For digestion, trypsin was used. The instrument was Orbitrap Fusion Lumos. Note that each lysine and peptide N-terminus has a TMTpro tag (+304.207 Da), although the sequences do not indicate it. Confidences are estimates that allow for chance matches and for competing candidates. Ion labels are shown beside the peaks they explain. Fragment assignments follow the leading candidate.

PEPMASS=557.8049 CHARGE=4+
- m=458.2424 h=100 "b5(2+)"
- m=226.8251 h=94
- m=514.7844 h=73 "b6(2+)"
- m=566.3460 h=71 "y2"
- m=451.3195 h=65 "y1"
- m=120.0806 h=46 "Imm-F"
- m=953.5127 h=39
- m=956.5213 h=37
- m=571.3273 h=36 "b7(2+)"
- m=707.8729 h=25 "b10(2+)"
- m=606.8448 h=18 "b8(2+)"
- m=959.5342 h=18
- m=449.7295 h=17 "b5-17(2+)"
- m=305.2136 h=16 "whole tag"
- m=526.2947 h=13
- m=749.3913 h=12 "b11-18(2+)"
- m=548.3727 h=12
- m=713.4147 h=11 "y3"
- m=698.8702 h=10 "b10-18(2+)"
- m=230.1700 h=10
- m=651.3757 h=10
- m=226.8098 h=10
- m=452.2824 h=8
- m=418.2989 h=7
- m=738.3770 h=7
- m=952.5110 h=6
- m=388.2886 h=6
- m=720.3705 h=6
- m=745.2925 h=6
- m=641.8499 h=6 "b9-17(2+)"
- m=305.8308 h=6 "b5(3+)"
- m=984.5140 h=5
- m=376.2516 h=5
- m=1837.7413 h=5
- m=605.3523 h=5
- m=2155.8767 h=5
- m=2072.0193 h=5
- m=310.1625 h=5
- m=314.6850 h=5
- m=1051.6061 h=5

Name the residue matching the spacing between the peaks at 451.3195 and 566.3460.
Subtraction gives 115.0265, which matches the residue mass of aspartate (D) (115.0269).

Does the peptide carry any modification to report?
No reportable modification.

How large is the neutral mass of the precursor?
Subtract 1.00728 from the m/z and multiply the result by 4: 2227.190 Da.

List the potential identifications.
RAMHDIIASDTFDK
Reliability: near certain
Next best: none found